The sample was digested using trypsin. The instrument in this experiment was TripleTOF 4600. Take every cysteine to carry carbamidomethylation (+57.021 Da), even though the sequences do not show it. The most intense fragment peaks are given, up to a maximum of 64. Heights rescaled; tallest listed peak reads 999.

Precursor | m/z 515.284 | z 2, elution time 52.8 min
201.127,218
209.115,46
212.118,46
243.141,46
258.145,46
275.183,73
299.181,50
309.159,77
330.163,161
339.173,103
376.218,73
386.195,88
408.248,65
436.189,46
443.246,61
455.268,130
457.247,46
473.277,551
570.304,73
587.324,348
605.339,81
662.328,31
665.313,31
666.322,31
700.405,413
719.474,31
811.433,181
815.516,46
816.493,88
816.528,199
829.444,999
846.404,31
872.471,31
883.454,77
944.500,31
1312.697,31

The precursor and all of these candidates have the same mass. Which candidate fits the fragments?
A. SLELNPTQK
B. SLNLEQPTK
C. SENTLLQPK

Candidate A. Per candidate, the matched b and y ions number 9 for A, 4 for B and 1 for C.

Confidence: 0.99
Peak assignments:
mz,ion
829.444,y7+
473.277,y4+
700.405,y6+
587.324,y5+
201.127,b2+
811.433,y7-H2O+
330.163,b3+
455.268,y4-H2O+
883.454,b8+
376.218,y3+
443.246,b4+
258.145,y2-NH3+